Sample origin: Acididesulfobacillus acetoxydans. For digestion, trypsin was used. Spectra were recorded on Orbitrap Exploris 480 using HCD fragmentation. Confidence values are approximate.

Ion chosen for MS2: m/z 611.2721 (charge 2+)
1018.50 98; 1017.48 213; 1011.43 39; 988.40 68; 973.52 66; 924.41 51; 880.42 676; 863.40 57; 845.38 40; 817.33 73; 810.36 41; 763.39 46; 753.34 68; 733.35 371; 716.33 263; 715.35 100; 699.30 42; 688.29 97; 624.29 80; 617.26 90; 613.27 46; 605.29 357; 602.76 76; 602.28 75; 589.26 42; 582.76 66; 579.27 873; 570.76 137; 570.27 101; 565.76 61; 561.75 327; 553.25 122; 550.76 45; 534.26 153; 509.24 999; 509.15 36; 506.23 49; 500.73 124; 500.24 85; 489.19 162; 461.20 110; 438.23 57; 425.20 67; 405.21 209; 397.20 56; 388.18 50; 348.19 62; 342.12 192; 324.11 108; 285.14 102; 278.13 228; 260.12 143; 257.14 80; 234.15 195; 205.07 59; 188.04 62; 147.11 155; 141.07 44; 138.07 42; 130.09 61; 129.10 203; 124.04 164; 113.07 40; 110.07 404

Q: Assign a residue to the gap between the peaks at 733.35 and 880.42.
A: The spacing comes out at 147.07. That corresponds to phenylalanine (F), residue mass 147.07.

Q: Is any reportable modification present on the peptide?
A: Affirmative: oxidation on M2.

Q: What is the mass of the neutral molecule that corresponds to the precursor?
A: With 1.00728 as the proton mass, (m/z − 1.00728) × 2 = 1220.530 Da.

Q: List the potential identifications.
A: GM(+15.99)HFQAEGNSK
Certainty: 0.99

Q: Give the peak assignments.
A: 110.07 immonium H, 129.10 y1-18, 130.09 y1-17, 141.07 b2-64, 147.11 y1, 205.07 b2, 234.15 y2, 257.14 internal HF-28, 278.13 b3-64, 285.14 internal HF, 324.11 b3-18, 342.12 b3, 348.19 y3, 388.18 y4-17, 405.21 y4, 425.20 b4-64, 461.20 a4, 489.19 b4, 500.24 y9-18^2, 500.73 y9-17^2, 509.24 y9^2, 534.26 y5, 550.76 y10-64^2, 553.25 b5-64, 579.27 precursor-64^2, 582.76 y10^2, 589.26 a5, 602.28 precursor-18^2, 602.76 precursor-17^2, 605.29 y6, 617.26 b5, 624.29 b6-64, 688.29 b6, 715.35 y7-18, 716.33 y7-17, 733.35 y7, 753.34 b7-64, 810.36 b8-64, 817.33 b7, 863.40 y8-17, 880.42 y8, 924.41 b9-64, 988.40 b9, 1011.43 b10-64, 1017.48 y9